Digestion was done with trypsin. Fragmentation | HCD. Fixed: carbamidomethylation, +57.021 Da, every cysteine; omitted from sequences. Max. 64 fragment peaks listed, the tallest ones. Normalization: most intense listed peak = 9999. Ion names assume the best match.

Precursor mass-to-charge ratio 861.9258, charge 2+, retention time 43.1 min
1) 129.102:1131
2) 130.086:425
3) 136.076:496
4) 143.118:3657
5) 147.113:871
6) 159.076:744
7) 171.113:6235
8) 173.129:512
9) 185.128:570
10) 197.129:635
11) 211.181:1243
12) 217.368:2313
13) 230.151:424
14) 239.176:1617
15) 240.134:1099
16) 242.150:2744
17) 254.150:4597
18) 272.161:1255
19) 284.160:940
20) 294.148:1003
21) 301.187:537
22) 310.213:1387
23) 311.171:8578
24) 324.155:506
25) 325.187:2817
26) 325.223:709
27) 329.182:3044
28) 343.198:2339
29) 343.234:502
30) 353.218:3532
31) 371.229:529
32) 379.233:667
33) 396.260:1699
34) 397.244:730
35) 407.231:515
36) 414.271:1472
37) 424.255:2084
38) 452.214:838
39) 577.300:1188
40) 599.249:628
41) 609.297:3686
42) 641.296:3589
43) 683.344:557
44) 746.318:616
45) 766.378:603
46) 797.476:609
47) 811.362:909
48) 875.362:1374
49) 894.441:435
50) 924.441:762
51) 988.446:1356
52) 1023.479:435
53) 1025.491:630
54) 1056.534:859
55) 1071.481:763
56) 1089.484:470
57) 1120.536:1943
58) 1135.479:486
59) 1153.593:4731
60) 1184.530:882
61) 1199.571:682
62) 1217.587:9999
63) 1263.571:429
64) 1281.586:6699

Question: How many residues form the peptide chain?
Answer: Number of residues: 15.

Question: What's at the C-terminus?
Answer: Lysine [K].

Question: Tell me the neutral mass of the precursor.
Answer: Taking the proton mass 1.00728 off the m/z and then multiplying by 2 gives 1721.837 Da.

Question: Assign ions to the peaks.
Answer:
147.11: y1 +K
294.15: y2 +M(ox)
407.23: y3 +L
683.34: y5 +FE
1184.53: y9
1281.59: y10 +P
641.30: y10²⁺
171.11: b2 +AV
242.15: b3 +A
329.18: b4 +S
129.10: y1-H2O
130.09: y1-NH3
230.15: y2-CH4SO
343.23: y3-CH4SO
766.38: y6-CH4SO
894.44: y7-CH4SO
1120.54: y9-CH4SO
1217.59: y10-CH4SO
1263.57: y10-H2O
609.30: y10-CH4SO²⁺
311.17: b4-H2O
424.26: b5-H2O
1023.48: b10-NH3
143.12: a2
301.19: a4
254.15: internal-ASL-H2O
272.16: internal-ASL
324.16: internal-PPE
371.23: internal-VASL
452.21: internal-PPEQ
599.25: internal-PPEQM(ox)
746.32: internal-PPEQM(ox)F

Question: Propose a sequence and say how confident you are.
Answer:
#1 AVASLPPEQM(ox)FELM(ox)K (confidence 99%)

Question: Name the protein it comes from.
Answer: Cleavage stimulation factor subunit 2 (CSTF2, P33240, Homo sapiens), residues 131 to 145; number of other genes with the same peptide: 2.